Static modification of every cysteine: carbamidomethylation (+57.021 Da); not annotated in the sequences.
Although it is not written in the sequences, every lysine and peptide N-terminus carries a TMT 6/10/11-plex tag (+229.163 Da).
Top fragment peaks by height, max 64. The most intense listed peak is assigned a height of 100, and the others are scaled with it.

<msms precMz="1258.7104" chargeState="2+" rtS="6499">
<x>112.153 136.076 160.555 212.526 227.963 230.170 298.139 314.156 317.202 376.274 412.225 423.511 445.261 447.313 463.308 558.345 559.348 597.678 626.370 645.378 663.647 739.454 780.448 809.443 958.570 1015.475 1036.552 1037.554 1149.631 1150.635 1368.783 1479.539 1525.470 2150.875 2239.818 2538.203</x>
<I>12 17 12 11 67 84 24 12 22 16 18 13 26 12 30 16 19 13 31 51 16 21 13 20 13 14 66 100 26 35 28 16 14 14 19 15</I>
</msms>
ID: SQLSYLDIPAELAFIYSK, secure, 99%
Molecular formula: C113[13C]8H188N22[15N]2O33
Monoisotopic mass: 2515.3980 Da
Share of listed intensity explained: 50%
Species: Drosophila melanogaster
Neutral mass: 2515.406 Da
Peak labels: 376.274 (y1) | 463.308 (y2) | 626.370 (y3) | 739.454 (y4) | 317.202 (b1) | 445.261 (b2) | 558.345 (b3) | 645.378 (b4) | 1036.552 (b7) | 1149.631 (b8) | 298.139 (int PAE) | 136.076 (immonium Y) | 230.170 (intact tag) | 1150.635 (b8 iso1)

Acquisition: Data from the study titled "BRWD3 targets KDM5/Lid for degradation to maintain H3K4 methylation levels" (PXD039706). Species sampled: Drosophila melanogaster. Proteins were proteolysed with trypsin. The fragmentation method was HCD, and the measurements were made on Orbitrap Fusion.